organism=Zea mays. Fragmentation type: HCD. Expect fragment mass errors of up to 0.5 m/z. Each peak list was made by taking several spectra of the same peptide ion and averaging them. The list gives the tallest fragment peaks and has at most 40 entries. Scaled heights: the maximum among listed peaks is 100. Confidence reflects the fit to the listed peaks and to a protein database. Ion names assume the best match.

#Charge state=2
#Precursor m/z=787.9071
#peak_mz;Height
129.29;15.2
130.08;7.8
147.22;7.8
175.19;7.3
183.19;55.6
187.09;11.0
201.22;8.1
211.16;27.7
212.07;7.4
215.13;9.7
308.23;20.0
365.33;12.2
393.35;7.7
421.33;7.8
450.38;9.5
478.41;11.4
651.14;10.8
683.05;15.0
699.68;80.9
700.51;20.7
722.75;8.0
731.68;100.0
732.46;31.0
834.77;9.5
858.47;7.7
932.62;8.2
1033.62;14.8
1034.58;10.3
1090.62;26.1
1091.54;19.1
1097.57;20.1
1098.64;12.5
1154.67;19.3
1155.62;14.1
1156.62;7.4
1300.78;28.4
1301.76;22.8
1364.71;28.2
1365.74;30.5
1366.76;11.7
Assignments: 731.68 y14++, 183.19 a2+, 1364.71 y13+, 211.16 b2+, 1097.57 y10+, 308.23 b3+, 1154.67 y11+, 683.05 y13++, 1155.62 y11+ isotope, 1098.64 y10+ isotope, 478.41 b5+, 450.38 a5+, 421.33 b4+, 147.22 y1+, 858.47 y7+, 393.35 a4+
Matches:
1. LPPLGPAAMFM(ox)QGTK (0.65)
2. LPPLGPAAM(ox)FMQGTK (0.35)
The site of the modification is ambiguous.